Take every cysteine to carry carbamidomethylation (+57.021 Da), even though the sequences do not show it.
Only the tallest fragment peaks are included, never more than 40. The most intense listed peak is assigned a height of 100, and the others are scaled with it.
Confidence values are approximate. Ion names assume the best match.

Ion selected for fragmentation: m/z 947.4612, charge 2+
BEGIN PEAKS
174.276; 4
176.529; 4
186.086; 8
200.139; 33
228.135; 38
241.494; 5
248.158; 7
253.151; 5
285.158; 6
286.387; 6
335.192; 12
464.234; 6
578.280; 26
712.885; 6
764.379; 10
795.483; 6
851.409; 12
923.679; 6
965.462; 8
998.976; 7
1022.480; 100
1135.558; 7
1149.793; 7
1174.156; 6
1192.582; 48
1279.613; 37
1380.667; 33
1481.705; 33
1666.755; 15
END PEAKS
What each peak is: y10 = 1022.480, y12 = 1192.582, b2 = 228.135, y13 = 1279.613, y15 = 1481.705, y14 = 1380.667, a2 = 200.139, y5 = 578.280, y8 = 851.409, y3 = 335.192, y7 = 764.379, y9 = 965.462, int. GQ = 186.086, y11 = 1135.558, y2 = 248.158, y4 = 464.234, b3 = 285.158
Call: NLGQTTSGIGNSSVNESTK (almost certain, 99%)
Modified residues: none
Calculated monoisotopic mass: 1892.9076 Da
Backbone bonds with an ion: 15 of 18
From protein: Coiled-coil domain-containing protein 28A (LOC113494480, A0A7E5VK47)
Neutral mass: 1892.908 Da

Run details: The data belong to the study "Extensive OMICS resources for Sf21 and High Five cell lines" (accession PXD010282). Species in the dataset: Spodoptera frugiperda and Trichoplusia ni. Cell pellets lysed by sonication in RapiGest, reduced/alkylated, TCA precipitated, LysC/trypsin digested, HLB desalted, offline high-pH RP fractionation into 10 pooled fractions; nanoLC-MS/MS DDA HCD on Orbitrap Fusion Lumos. Conditions of this sample: strain: High Five; material: cells; extract: tryptic peptides, high pH reversed-phase prefractionated; method: MaxQuant Andromeda peak list, HCD FTMS. For digestion, trypsin was used. Fragment m/z values are singly charged equivalents where a charge could be assigned, and as recorded otherwise.